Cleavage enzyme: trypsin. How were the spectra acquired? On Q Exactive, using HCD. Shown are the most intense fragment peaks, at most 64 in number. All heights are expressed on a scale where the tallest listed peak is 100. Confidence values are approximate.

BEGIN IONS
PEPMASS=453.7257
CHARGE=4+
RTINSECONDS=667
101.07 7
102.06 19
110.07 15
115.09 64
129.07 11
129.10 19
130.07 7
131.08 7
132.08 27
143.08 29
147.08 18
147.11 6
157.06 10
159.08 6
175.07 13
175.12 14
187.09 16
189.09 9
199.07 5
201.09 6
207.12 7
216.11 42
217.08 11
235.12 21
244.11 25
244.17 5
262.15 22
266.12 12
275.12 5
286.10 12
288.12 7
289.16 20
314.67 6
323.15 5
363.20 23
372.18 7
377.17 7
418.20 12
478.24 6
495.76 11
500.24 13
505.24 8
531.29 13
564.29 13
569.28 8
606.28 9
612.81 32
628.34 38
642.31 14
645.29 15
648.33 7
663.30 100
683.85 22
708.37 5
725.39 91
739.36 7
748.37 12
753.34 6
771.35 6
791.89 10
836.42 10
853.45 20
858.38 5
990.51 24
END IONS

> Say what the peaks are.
{"y1": 175.12, "y2": 289.16, "y3": 418.20, "y4": 531.29, "y5": 628.34, "y5++": 314.67, "y6": 725.39, "y6++": 363.20, "y7": 853.45, "y8": 990.51, "y8++": 495.76, "y9++": 564.29, "y10++": 612.81, "y11++": 648.33, "y12++": 683.85, "y13++": 748.37, "y14++": 791.89, "b2": 143.08, "y6-NH3": 708.37, "y7-NH3": 836.42, "y13-H2O++": 739.36, "a2": 115.09, "internal-AS-CO": 131.08, "internal-SS-CO": 147.08, "internal-SS-H2O": 157.06, "internal-AS": 159.08, "internal-SS": 175.07, "internal-SE-CO": 189.09, "internal-SE-H2O": 199.07, "internal-EA": 201.09, "internal-PH-CO": 207.12, "internal-SE": 217.08, "internal-PH": 235.12, "internal-HQ": 266.12, "internal-HH": 275.12, "internal-SEA": 288.12, "internal-PHH": 372.18, "internal-PHHQ": 500.24, "Q immonium": 101.07, "E immonium": 102.06, "H immonium": 110.07}

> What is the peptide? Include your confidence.
* AASSEAAPHHQPPLENR, 99%